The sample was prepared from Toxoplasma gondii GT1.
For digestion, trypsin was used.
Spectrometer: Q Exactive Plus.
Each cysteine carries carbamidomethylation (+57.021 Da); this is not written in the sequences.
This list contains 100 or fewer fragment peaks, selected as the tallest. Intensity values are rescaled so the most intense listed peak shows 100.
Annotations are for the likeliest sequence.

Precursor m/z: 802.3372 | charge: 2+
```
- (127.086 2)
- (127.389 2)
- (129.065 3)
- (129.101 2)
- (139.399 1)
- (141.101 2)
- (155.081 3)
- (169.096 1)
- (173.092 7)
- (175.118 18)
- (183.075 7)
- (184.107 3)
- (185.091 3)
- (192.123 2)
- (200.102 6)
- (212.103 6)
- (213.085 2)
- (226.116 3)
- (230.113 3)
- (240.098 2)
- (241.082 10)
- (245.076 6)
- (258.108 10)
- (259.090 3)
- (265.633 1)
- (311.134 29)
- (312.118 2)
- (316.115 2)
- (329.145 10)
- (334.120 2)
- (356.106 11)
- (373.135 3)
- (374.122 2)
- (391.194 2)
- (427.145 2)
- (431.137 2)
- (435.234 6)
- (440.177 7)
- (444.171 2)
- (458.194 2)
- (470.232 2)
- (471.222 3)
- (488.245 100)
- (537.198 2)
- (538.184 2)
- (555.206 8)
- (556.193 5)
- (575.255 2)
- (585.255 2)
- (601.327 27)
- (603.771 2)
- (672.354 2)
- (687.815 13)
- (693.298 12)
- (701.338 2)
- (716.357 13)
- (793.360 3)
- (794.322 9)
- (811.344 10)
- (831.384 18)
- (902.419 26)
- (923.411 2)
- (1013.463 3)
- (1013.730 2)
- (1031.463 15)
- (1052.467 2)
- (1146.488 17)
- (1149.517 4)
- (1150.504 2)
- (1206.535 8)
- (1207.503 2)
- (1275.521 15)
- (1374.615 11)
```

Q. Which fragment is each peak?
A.
ion	m/z
y1 +R	175.118
y3 +TD	391.194
y4 +P	488.245
y5 +I	601.327
y6 +D	716.357
y7 +D	831.384
y8 +A	902.419
y9 +E	1031.463
y10 +D	1146.488
y11 +E	1275.521
b3 +EAQ	329.145
y4-H2O	470.232
y4-NH3	471.222
y12-H2O++	693.298
b2-H2O	183.075
b3-H2O	311.134
b3-NH3	312.118
b4-H2O	440.177
b5-H2O	555.206
b5-NH3	556.193
a2	173.092
AQ internal	200.102
QE-CO internal	230.113
QE-H2O internal	240.098
ED internal	245.076
QE internal	258.108
DEA internal	316.115
QED internal	373.135
DEAD internal	431.137
AQED internal	444.171

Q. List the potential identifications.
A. EAQEDEADDIPTDR
How sure: near certain
Not ruled out: nothing close

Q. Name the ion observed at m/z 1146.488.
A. The ion at m/z 1146.488 is y10, corresponding to the last 10 residues (DEADDIPTDR), charge 1+.

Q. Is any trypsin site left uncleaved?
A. Missed sites: 0.

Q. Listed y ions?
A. y1, y3, y4, y5, y6, y7, y8, y9, y10 and y11.